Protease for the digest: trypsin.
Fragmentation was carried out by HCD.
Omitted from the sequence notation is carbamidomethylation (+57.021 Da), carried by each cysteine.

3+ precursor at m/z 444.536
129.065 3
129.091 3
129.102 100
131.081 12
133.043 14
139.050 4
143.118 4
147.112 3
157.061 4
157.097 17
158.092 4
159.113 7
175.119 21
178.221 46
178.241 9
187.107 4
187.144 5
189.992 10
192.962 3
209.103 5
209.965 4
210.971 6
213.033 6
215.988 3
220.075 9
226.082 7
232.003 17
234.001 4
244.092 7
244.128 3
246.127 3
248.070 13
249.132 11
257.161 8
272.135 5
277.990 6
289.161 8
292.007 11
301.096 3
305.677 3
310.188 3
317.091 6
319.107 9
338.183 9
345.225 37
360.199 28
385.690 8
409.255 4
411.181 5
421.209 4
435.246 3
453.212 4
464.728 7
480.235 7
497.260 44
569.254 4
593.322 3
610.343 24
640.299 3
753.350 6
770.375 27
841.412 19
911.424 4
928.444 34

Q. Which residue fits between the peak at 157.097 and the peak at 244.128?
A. Gap 87.031: serine (S), residue mass 87.032.

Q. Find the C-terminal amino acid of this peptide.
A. That is arginine (R).

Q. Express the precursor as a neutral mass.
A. 1330.586 Da = 3 × (m/z − 1.00728).

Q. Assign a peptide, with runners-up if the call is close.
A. GVSCSACLHANR [confident, 99%]

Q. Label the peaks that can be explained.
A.
m/z 129.102: a2
m/z 133.043: immonium C(cam)
m/z 157.097: b2
m/z 158.092: y1-NH3
m/z 159.113: VS-CO internal
m/z 175.119: y1
m/z 187.107: VS internal
m/z 209.103: HA internal
m/z 220.075: SC-CO internal
m/z 244.128: b3
m/z 248.070: SC internal
m/z 249.132: y4²⁺
m/z 272.135: y2-NH3
m/z 289.161: y2
m/z 301.096: CSA-H2O internal
m/z 305.677: y5²⁺
m/z 319.107: CSA internal
m/z 360.199: y3
m/z 385.690: y6²⁺
m/z 411.181: CLH internal
m/z 421.209: y7²⁺
m/z 464.728: y8²⁺
m/z 480.235: y4-NH3
m/z 497.260: y4
m/z 593.322: y5-NH3
m/z 610.343: y5
m/z 753.350: y6-NH3
m/z 770.375: y6
m/z 841.412: y7
m/z 911.424: y8-NH3
m/z 928.444: y8